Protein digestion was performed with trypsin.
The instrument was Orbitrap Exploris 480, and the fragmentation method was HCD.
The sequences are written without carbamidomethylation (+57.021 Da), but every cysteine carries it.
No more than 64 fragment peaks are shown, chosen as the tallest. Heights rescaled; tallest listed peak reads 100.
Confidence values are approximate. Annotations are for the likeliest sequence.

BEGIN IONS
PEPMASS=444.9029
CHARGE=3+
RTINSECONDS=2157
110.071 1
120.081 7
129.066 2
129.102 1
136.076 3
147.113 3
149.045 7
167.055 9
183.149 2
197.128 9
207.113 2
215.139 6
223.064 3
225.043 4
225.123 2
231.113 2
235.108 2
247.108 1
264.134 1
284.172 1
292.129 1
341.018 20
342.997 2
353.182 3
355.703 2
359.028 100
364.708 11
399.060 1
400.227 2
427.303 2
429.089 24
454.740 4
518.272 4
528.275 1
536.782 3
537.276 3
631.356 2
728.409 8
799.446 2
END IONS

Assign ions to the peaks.
147.11 (y1), 284.17 (y2), 518.27 (y4), 631.36 (y5), 728.41 (y6), 364.71 (y6^2), 799.45 (y7), 400.23 (y7^2), 129.10 (y1-H2O), 355.70 (y6-H2O^2), 536.78 (y9-H2O^2), 537.28 (y9-NH3^2), 225.12 (b2-H2O), 353.18 (b3-H2O), 215.14 (a2), 110.07 (H immonium), 120.08 (F immonium), 136.08 (Y immonium)

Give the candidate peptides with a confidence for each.
1. EIQYAPLSFHK 99%

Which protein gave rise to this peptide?
Sialic acid-binding Ig-like lectin 7 (SIGLEC7, Q9Y286), residues 434 to 444.

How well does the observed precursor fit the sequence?
Referenced to the computed m/z of 444.9031, the error is -0.4 ppm.

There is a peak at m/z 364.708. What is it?
The ion at m/z 364.708 is y6^2, corresponding to the last 6 residues (PLSFHK), charge 2+.